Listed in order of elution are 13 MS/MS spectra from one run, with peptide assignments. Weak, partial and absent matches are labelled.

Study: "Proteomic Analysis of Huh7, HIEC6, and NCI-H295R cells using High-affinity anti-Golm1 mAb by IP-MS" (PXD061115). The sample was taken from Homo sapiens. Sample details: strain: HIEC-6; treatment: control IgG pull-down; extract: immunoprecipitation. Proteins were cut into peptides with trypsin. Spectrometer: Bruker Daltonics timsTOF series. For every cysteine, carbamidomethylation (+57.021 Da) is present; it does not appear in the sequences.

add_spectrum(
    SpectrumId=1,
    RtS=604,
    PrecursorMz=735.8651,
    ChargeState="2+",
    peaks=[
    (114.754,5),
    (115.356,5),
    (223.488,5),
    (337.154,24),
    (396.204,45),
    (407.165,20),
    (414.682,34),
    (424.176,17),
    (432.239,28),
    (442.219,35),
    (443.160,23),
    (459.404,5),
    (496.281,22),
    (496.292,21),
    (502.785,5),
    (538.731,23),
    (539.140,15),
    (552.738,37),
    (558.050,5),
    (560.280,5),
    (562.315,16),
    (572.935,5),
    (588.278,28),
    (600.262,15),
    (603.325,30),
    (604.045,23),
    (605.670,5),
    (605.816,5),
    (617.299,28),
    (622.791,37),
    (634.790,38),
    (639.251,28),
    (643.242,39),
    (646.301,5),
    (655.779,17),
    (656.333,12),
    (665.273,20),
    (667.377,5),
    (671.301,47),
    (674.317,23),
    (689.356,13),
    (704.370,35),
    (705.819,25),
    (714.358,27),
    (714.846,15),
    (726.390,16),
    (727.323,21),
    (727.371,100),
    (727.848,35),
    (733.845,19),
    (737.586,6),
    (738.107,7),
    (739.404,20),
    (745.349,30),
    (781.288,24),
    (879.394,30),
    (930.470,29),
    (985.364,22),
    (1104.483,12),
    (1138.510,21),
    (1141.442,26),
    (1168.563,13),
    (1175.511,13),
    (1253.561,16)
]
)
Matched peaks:
560.280	y4
617.299	y5
745.349	y6
1104.483	y9
1175.511	y10
588.278	y10^2
496.292	b4
726.390	b6
1168.563	b10
600.262	y5-NH3
ID: [+26.0157]-LRAETEQGEQQR
Assignment confidence: 0.35
Lower-ranked matches: -

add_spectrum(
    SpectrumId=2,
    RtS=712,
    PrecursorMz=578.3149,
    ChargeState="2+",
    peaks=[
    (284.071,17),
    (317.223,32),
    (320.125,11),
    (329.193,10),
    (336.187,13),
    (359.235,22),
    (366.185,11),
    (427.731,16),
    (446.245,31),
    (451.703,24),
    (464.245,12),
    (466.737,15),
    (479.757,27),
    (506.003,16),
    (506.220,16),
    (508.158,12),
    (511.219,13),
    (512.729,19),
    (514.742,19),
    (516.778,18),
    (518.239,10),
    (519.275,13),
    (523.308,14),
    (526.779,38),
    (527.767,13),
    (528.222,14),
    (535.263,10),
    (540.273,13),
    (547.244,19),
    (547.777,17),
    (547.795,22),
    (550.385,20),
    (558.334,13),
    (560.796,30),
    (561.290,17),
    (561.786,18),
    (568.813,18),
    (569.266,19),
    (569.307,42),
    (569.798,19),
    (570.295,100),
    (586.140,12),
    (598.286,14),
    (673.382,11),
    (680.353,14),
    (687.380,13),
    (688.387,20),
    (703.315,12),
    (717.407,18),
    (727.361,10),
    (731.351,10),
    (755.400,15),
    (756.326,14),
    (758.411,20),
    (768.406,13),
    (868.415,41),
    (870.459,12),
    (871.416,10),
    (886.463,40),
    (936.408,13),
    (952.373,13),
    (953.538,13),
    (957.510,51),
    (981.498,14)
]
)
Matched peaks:
359.235	y3
558.334	y5
758.411	y7
886.463	y8
957.510	y9
598.286	b5
868.415	b8
981.498	b9
570.295	a5
569.307	precursor-H2O^2
569.798	precursor-NH3^2
ID: [+42.0106]-RAQAEQAALR
Assignment confidence: 0.85
Lower-ranked matches: -
Chemical formula: C47H82N18O16 | Error: -0.3 ppm

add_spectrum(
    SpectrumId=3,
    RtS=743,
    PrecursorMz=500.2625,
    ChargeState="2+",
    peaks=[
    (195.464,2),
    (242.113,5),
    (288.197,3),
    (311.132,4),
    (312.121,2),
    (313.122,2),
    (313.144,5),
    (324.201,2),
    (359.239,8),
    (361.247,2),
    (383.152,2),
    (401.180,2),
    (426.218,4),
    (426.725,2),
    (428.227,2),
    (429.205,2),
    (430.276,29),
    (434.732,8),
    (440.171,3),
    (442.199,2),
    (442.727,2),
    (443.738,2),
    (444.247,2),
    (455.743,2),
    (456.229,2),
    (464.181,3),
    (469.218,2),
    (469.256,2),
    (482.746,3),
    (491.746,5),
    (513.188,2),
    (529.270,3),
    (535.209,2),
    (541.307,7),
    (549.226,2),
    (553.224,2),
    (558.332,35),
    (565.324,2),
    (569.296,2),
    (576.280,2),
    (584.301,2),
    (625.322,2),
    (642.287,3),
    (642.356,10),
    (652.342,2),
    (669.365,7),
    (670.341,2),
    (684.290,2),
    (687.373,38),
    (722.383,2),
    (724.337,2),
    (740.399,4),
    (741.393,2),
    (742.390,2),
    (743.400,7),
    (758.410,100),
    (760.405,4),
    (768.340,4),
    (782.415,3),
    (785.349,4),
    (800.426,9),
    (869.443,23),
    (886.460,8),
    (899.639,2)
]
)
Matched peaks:
288.197	y2
359.239	y3
430.276	y4
558.332	y5
687.373	y6
758.410	y7
886.460	y8
443.738	y8^2
242.113	b2
313.144	b3
442.199	b4
541.307	y5-NH3
669.365	y6-H2O
670.341	y6-NH3
740.399	y7-H2O
741.393	y7-NH3
869.443	y8-NH3
434.732	y8-H2O^2
553.224	b5-NH3
491.746	precursor-NH3^2
ID: [+42.0106]-AQAEQAALR
Assignment confidence: 0.85
Lower-ranked matches: -
Chemical formula: C41H70N14O15 | Error: -4.1 ppm

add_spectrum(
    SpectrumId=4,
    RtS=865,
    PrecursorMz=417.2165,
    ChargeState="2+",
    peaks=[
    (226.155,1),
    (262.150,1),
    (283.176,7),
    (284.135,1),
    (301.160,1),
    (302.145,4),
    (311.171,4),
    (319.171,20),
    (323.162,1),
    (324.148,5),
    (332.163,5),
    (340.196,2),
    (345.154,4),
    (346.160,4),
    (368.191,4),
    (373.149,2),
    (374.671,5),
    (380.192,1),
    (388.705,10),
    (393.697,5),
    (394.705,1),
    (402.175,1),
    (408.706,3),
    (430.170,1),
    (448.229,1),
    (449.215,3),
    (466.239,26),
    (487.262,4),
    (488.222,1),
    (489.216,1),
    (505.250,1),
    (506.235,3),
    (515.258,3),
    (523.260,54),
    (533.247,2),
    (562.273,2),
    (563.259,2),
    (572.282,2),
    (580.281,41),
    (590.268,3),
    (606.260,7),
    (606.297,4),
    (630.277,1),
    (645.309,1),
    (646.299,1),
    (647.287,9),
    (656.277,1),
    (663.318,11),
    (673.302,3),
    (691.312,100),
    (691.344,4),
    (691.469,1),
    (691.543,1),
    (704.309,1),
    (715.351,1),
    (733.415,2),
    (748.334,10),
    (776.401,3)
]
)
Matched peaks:
262.150	y2
319.171	y3
466.239	y4
523.260	y5
580.281	y6
663.318	y7
332.163	y7^2
776.401	y8
388.705	y8^2
311.171	b4
368.191	b5
515.258	b6
572.282	b7
301.160	y3-H2O
302.145	y3-NH3
448.229	y4-H2O
449.215	y4-NH3
505.250	y5-H2O
506.235	y5-NH3
562.273	y6-H2O
563.259	y6-NH3
645.309	y7-H2O
380.192	y8-NH3^2
226.155	a3
283.176	a4
340.196	a5
487.262	a6
408.706	precursor-NH3^2
345.154	int T[-18.0106]GGF
ID: GLT[-18.0106]GGFGSR
Assignment confidence: 0.90
Lower-ranked matches: -
Chemical formula: C36H56N12O11 | Error: -0.8 ppm

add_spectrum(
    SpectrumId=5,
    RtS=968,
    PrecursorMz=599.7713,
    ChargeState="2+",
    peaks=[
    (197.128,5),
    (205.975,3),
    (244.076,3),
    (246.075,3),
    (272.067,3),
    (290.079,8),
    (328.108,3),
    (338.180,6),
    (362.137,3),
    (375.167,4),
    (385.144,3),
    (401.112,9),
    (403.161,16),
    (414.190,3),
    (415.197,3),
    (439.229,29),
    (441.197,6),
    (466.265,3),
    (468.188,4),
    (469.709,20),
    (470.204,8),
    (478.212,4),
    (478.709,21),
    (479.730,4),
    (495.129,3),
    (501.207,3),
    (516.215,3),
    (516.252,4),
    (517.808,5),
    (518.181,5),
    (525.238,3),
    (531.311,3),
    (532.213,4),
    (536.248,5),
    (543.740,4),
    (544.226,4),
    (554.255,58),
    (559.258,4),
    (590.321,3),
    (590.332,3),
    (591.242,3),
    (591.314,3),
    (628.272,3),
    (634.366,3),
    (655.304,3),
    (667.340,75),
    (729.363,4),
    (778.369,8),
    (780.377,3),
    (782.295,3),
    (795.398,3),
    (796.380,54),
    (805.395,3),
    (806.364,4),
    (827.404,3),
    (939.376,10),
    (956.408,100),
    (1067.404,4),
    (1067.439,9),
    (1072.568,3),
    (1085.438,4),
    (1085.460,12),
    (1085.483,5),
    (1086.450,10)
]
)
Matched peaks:
338.180	y2
439.229	y3
554.255	y4
667.340	y5
796.380	y6
956.408	y7
478.709	y7^2
1085.460	y8
403.161	b3
532.213	b4
536.248	y4-H2O
778.369	y6-H2O
939.376	y7-NH3
469.709	y7-H2O^2
1067.439	y8-H2O
375.167	a3
272.067	int EC-H2O
290.079	int EC
ID: LECEIS[+27.9949]TYR
Assignment confidence: 0.90
Lower-ranked matches: -
Chemical formula: C50H79N13O19S | Error: -4.6 ppm

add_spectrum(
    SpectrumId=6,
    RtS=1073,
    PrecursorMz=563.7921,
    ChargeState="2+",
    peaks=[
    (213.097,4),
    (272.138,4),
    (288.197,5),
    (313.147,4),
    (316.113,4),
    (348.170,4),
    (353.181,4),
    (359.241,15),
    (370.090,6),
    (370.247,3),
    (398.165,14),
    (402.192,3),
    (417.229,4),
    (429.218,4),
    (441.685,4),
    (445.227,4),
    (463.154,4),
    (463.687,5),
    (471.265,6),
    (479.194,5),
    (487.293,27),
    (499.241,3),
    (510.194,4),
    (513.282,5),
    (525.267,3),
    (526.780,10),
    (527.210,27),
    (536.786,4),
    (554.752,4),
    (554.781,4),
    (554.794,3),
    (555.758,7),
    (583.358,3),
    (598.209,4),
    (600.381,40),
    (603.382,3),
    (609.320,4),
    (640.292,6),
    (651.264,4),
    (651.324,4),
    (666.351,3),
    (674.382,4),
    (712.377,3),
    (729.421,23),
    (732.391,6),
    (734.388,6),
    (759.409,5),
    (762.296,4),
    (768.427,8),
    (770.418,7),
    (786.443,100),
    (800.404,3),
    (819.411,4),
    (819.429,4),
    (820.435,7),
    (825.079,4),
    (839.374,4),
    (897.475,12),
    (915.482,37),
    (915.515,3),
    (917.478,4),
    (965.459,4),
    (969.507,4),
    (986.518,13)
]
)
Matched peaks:
288.197	y2
359.241	y3
487.293	y4
600.381	y5
729.421	y6
786.443	y7
915.482	y8
986.518	y9
398.165	b5
527.210	b6
640.292	b7
839.374	b9
583.358	y5-NH3
768.427	y7-H2O
897.475	y8-H2O
969.507	y9-NH3
554.794	precursor-H2O^2
316.113	int EGE
ID: [+26.0157]-GGAEGELQALR
Assignment confidence: 0.90
Lower-ranked matches: -
Error: -7.3 ppm

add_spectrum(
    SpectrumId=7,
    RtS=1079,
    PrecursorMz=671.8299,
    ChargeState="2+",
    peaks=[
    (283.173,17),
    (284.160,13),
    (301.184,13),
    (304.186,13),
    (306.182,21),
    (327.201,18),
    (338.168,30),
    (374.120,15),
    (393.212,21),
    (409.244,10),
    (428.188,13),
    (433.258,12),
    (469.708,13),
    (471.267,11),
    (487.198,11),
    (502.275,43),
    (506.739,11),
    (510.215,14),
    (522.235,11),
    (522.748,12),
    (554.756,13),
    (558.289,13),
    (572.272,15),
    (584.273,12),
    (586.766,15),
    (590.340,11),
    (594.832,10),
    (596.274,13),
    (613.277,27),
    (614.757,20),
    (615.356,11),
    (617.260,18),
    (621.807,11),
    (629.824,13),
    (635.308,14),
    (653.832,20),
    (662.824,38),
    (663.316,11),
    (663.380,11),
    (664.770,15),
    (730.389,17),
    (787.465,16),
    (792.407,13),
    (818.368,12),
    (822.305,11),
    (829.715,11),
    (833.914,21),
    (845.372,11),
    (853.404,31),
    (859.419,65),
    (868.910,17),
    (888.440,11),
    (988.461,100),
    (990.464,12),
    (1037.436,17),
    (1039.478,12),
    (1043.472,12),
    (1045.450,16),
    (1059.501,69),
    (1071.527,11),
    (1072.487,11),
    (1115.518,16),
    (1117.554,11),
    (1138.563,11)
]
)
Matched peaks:
502.275	y4
615.356	y5
730.389	y6
859.419	y7
988.461	y8
1059.501	y9
284.160	b2
613.277	b5
338.168	b3-NH3
327.201	a3
662.824	precursor-H2O^2
663.316	precursor-NH3^2
374.120	int EED
487.198	int EEDL
ID: [+42.0106]-QLAEEDLAQQR
Assignment confidence: 0.75
Lower-ranked matches: -

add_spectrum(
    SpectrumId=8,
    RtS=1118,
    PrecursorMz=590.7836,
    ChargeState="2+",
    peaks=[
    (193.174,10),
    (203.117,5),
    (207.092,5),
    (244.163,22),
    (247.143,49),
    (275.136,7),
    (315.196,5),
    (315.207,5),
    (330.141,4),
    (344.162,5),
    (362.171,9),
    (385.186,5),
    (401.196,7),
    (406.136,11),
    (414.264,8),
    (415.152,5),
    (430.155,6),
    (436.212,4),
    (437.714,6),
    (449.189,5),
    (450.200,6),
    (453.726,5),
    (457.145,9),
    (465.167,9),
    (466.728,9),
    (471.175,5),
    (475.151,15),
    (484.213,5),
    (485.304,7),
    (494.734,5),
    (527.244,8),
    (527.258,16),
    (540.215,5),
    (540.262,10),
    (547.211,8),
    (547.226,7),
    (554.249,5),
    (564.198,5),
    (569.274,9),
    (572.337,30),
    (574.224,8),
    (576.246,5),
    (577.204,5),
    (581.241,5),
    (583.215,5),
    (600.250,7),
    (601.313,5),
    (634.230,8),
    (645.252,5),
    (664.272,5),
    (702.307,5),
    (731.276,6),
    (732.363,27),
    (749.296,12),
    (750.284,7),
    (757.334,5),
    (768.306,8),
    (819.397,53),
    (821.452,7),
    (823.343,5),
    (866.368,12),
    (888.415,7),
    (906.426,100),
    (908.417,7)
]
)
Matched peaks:
244.163	y2
315.207	y3
414.264	y4
485.304	y5
572.337	y6
732.363	y7
819.397	y8
906.426	y9
453.726	y9^2
527.258	y10^2
275.136	b2
362.171	b3
866.368	b8
401.196	y8-H2O^2
888.415	y9-H2O
344.162	b3-H2O
749.296	b7-H2O
247.143	a2
406.136	int SCSA
ID: [+26.0157]-TFSSCSAVAPK
Assignment confidence: 0.75
Lower-ranked matches: -

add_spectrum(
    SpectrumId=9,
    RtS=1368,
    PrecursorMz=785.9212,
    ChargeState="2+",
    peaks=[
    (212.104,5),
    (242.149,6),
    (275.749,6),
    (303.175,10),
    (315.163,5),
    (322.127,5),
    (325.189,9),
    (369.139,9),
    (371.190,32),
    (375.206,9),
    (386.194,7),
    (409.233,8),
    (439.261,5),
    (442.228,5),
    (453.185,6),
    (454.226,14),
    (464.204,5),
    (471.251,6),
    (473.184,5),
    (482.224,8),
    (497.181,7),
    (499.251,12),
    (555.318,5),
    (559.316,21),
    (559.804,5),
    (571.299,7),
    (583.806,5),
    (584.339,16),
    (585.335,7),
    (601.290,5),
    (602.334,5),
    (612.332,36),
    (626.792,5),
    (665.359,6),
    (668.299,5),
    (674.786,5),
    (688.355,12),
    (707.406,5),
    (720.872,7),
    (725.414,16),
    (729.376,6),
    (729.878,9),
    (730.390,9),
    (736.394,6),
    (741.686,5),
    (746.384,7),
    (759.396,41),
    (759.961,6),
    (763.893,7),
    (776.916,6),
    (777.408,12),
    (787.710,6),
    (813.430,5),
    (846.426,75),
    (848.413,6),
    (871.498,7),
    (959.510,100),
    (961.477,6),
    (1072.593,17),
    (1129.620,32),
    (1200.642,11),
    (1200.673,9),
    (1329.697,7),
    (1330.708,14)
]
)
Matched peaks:
303.175	y2
559.316	y4
688.355	y5
759.396	y6
846.426	y7
959.510	y8
1072.593	y9
1129.620	y10
1200.642	y11
1329.697	y12
729.376	y13^2
242.149	b2
371.190	b3
442.228	b4
499.251	b5
612.332	b6
725.414	b7
471.251	y8-H2O^2
720.872	y13-NH3^2
482.224	b5-NH3
707.406	b7-H2O
584.339	a6
776.916	precursor-H2O^2
777.408	precursor-NH3^2
729.878	y13^2 13C
ID: LQEAGILSAEE[+14.0157]LQR
Assignment confidence: 0.85
Lower-ranked matches: -
Chemical formula: C67H115N19O24 | Error: -5.3 ppm

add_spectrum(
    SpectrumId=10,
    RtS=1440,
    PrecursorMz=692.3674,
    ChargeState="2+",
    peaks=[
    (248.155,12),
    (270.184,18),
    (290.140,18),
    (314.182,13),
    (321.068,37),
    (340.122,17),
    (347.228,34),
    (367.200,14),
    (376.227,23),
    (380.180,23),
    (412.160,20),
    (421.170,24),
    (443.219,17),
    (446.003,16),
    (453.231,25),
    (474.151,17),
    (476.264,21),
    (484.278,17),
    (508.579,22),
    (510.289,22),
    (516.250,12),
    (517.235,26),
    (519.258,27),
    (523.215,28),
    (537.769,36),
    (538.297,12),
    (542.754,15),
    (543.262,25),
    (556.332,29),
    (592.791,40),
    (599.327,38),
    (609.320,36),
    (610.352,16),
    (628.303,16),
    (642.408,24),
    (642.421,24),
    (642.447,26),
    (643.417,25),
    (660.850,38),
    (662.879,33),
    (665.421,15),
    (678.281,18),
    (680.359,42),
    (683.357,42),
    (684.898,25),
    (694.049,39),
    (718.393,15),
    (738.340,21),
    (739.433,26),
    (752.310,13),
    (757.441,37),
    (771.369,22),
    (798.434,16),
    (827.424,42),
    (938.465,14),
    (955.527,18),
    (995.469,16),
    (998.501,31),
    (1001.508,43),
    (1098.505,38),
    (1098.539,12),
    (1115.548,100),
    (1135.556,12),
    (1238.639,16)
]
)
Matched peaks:
347.228	y3
642.421	y6
757.441	y7
1001.508	y9
1115.548	y10
739.433	y7-H2O
1098.539	y10-NH3
683.357	precursor-H2O^2
ID: [+42.0106]-LLNDEDPVVVTK
Assignment confidence: 0.85
Lower-ranked matches: -
Chemical formula: C61H102N14O22 | Error: -6.5 ppm

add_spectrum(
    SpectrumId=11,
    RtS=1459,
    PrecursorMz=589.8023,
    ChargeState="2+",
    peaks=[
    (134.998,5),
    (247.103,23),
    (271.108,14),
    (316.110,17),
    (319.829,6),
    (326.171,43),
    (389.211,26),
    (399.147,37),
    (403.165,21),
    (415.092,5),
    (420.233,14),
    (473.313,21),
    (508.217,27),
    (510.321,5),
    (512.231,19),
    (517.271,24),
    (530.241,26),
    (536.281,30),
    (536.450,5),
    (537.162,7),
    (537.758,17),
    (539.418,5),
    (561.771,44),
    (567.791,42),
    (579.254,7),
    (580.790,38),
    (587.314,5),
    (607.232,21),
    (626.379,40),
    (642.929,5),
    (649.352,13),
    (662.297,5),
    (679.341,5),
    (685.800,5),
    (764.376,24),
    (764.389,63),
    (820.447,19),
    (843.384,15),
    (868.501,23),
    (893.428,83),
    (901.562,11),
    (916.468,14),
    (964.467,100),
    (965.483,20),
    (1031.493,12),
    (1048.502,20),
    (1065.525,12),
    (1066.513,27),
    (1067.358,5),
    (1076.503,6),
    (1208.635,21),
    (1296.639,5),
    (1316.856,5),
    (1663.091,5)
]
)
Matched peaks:
389.211	y3
536.281	y4
649.352	y5
764.389	y6
893.428	y7
964.467	y8
1065.525	y9
530.241	b5
1048.502	y9-NH3
512.231	b5-H2O
580.790	precursor-H2O^2
316.110	int AED
ID: LTAEDLFE[+14.0157]AR
Assignment confidence: 0.80
Lower-ranked matches: LTAEDLFEAR[+14.0157] (confidence 0.05)
The fragments leave the site open.

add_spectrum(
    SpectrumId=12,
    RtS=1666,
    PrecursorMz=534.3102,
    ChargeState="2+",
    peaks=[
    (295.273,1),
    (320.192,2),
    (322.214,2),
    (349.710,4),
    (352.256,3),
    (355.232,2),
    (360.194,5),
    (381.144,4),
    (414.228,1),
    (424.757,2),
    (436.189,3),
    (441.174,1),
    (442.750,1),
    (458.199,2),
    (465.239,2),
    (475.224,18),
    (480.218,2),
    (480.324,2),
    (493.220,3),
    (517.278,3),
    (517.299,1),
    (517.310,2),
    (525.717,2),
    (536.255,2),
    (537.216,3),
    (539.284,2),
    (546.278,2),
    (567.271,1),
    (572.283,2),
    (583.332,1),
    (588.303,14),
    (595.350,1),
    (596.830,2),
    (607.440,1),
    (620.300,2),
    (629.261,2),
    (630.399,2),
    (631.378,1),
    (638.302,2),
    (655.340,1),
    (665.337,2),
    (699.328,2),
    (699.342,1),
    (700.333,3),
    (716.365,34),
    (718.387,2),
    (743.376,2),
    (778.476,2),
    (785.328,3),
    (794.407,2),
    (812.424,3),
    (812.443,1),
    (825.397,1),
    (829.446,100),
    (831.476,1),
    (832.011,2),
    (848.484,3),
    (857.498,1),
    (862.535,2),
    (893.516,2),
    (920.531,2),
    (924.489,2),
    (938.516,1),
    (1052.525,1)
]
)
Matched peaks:
360.194	y3
475.224	y4
588.303	y5
716.365	y6
829.446	y7
352.256	b3
480.324	b4
893.516	b8
458.199	y4-NH3
699.342	y6-NH3
812.424	y7-NH3
355.232	int LQI
ID: [+26.0157]-IVLQIDNAR
Assignment confidence: 0.85
Lower-ranked matches: -
Error: -7.2 ppm

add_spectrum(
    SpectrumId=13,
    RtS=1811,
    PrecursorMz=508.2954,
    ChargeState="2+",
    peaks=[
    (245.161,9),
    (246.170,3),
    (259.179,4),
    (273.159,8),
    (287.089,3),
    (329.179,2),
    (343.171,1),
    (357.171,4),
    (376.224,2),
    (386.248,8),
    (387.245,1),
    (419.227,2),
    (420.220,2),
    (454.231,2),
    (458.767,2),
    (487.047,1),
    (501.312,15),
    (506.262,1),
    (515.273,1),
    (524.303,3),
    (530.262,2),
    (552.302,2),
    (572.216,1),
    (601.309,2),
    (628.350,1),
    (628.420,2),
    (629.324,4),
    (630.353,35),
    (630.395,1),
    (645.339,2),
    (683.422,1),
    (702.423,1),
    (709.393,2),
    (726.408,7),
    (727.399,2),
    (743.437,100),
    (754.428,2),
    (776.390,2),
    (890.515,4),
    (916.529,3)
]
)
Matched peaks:
501.312	y4
630.353	y5
743.437	y6
890.515	y7
273.159	b2
386.248	b3
629.324	b5
726.408	y6-NH3
245.161	a2
ID: [+26.0157]-VFLENVIR
Assignment confidence: 0.65
Lower-ranked matches: -